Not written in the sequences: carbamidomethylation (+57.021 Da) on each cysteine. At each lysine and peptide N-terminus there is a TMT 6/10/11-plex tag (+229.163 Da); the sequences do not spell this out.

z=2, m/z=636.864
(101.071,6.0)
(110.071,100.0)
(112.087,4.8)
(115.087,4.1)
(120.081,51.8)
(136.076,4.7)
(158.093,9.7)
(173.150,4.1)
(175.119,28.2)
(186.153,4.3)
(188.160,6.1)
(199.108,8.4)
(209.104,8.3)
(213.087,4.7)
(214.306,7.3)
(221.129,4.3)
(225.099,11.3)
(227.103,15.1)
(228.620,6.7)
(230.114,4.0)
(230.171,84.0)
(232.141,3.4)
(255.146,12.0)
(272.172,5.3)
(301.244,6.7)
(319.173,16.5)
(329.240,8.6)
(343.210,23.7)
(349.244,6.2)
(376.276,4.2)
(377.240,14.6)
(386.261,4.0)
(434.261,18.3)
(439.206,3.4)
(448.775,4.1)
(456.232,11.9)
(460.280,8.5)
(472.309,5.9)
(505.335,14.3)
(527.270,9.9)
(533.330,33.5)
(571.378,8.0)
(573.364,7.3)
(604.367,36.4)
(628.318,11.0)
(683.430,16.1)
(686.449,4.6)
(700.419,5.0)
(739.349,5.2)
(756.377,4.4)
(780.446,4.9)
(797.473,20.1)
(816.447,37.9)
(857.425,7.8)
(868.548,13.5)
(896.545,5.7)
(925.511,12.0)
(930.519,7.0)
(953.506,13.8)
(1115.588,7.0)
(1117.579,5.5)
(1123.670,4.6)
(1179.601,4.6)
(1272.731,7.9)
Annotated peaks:
y_1 +R 175.119
y_2 +P 272.172
y_3 +A 343.210
b_1 +V 329.240
b_2 +M 460.280
b_3 +L 573.364
b_4 +L 686.449
b_6 +ED 930.519
y_1-NH3 158.093
y_2-NH3 255.146
b_5-H2O 797.473
a_1 301.244
Imm-R-NH3 112.087
cleaved tag 230.171
Best hit: VMLLEDAPR (confidence 99%)
Mods: only the fixed ones
Neutral mass: 1271.713 Da

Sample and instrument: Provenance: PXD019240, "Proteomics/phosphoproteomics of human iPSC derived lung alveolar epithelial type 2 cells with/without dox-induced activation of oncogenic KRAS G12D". The sample is from Homo sapiens. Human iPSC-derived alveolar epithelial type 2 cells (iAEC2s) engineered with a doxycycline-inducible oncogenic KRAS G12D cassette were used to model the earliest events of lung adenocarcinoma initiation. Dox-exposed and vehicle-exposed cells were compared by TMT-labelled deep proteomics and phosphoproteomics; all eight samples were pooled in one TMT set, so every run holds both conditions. Proteolysis was carried out with trypsin. Instrument of acquisition: Q Exactive HF-X. Multiply charged fragments may be listed at their singly charged m/z, since the data were charge-deconvoluted.